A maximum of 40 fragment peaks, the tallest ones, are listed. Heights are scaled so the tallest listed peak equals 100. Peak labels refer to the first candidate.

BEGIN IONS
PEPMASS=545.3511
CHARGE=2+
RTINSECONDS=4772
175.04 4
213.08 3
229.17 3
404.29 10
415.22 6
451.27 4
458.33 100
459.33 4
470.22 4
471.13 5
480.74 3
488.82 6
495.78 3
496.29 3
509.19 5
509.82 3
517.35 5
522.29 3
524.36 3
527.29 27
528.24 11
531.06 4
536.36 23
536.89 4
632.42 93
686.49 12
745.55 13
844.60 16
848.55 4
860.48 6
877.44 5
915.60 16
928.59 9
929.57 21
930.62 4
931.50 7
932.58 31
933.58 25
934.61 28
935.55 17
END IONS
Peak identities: y1 +R 175.04, y4 +LVA 458.33, y6 +LD 686.49, b1 +(tmtpro)-V 404.29, b2 +L 517.35, b3 +D 632.42, b4 +L 745.55, b5 +V 844.60, b6 +A 915.60, y2-NH3 229.17, prec-H2O++ 536.36, y4 M+1 459.33
Call: (tmtpro)-VLDLVAR
Confidence in the match: 95%
Modified residues: a TMTpro tag on the N-terminus
Formula: C43[13C]7H89N11[15N]2O13
Explained intensity: 54%
Bond coverage: 6 of 6
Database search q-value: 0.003
Organism: Streptomyces formicae

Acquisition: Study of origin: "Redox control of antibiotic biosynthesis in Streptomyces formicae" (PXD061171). The biological source of the sample is Streptomyces formicae. Sample details: material: whole-cell biomass; medium: SFM agar; time: 5 days growth. Proteins were proteolysed with trypsin. Measured on Orbitrap Eclipse (CID). Low-resolution MS/MS; allow 0.5 m/z on fragment masses.